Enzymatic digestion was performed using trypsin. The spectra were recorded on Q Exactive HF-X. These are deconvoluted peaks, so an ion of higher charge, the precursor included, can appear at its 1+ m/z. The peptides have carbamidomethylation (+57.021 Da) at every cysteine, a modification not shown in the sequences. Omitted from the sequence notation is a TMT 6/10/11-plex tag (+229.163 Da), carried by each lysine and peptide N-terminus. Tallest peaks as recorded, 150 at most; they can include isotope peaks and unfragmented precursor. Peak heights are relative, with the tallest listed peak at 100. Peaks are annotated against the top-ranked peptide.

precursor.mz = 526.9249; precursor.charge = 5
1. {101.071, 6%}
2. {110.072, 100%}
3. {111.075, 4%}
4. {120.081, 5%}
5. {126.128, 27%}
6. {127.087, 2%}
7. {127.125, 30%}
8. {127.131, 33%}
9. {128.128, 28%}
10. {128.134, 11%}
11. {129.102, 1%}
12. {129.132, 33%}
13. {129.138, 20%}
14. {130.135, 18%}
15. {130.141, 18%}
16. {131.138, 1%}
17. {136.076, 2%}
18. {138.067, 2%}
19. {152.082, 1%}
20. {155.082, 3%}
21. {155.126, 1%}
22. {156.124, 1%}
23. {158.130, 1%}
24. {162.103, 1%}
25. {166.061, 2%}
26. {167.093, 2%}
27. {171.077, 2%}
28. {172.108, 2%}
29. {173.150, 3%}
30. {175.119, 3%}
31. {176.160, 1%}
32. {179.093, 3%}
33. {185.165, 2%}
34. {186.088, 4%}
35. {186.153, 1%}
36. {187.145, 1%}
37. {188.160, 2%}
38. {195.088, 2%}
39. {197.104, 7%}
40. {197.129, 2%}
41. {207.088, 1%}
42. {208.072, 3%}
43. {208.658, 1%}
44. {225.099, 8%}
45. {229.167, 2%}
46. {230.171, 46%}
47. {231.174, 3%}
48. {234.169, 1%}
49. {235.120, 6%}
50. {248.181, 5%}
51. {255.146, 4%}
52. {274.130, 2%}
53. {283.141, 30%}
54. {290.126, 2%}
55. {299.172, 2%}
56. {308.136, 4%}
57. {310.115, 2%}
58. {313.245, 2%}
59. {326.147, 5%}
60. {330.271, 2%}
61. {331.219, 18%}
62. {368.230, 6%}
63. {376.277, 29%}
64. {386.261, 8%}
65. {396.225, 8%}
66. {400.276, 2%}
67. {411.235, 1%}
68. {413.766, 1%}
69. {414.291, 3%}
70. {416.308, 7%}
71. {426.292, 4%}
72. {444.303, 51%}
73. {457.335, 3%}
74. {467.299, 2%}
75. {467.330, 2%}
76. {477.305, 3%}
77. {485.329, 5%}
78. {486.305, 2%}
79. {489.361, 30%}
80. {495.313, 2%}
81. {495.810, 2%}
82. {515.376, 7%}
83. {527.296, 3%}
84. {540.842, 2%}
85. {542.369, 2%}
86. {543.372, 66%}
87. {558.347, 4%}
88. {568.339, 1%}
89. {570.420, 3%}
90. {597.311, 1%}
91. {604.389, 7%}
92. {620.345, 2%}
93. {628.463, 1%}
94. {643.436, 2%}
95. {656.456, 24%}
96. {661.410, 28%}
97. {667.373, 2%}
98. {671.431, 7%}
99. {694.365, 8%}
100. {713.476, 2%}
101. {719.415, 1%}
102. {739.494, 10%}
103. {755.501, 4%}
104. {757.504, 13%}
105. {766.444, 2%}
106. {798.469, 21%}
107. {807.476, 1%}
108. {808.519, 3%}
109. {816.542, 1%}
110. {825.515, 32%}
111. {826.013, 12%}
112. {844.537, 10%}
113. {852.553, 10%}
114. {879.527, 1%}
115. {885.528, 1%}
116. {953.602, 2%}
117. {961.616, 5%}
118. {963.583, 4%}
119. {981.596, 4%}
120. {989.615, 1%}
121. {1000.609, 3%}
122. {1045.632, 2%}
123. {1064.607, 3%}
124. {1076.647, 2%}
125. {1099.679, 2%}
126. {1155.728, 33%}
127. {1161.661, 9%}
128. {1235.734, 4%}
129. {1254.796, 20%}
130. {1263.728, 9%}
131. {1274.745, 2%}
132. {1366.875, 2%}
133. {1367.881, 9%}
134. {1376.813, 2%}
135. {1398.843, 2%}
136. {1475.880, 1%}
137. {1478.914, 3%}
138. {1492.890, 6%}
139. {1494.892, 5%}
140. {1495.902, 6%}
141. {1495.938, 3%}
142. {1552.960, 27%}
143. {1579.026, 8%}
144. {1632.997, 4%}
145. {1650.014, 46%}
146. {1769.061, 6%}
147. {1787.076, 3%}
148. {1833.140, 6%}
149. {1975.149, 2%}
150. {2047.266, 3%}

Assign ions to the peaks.
y1+ +K 376.28, y2+ +I 489.36, y3+ +D 604.39, y4+ +G 661.41, y5+ +H 798.47, y6+ +K 1155.73, y7+ +V 1254.80, y8+ +I 1367.88, y9+ +Q 1495.94, y10+ +G 1552.96, y11+ +P 1650.01, y11++ 825.52, y12+ +H 1787.08, y14+ +TS 1975.15, b1+ +T 331.22, b2+ +I 444.30, b3+ +V 543.37, b4+ +I 656.46, b5+ +T 757.50, b6+ +S 844.54, b7+ +H 981.60, b9++ +PG 568.34, b10+ +Q 1263.73, b11+ +I 1376.81, b12+ +V 1475.88, b13+ +K 1833.14, y9-NH3+ 1478.91, y11-NH3+ 1633.00, y12-H2O+ 1769.06, y12-NH3++ 885.53, b2-H2O+ 426.29, b5-H2O+ 739.49, b7-H2O+ 963.58, a2+ 416.31, a3+ 515.38, a4+ 628.46, a6+ 816.54, a7+ 953.60, a10+ 1235.73, int. PG-CO 127.09, int. PG 155.08, int. HG-CO 167.09, int. GQ 186.09, int. HG 195.09, int. SH-CO 197.10, int. SH-H2O 207.09, int. SH 225.10, int. HP 235.12, int. PGQ 283.14, int. GQI 299.17, int. TSH-H2O 308.14, int. HGD 310.12, int. TSH 326.15, int. PGQI 396.23, int. VK 457.34, int. IVK 570.42, int. KHGD 667.37, int. PGQIVK 852.55, imm(Q) 101.07, imm(H) 110.07, tag ion 230.17, reporter ion 126.13, reporter ion 127.13, reporter ion 127.13, reporter ion 128.13, reporter ion 128.13, reporter ion 129.13, reporter ion 129.14, reporter ion 130.14, reporter ion 130.14, reporter ion 131.14, imm(H) isotope 111.08, tag ion isotope 231.17, y11++ isotope 826.01

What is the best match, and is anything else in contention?
TIVITSHPGQIVKHGDIK
How sure: 99%

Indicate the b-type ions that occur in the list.
b1, b2, b3, b4, b5, b6, b7, b9, b10, b11, b12 and b13.

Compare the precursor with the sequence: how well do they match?
Compared with the calculated m/z (526.9250), the error amounts to -0.3 ppm.

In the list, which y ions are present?
y1, y2, y3, y4, y5, y6, y7, y8, y9, y10, y11, y12 and y14.

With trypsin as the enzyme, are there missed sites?
The missed-cleavage count is 1, with no cut after K13.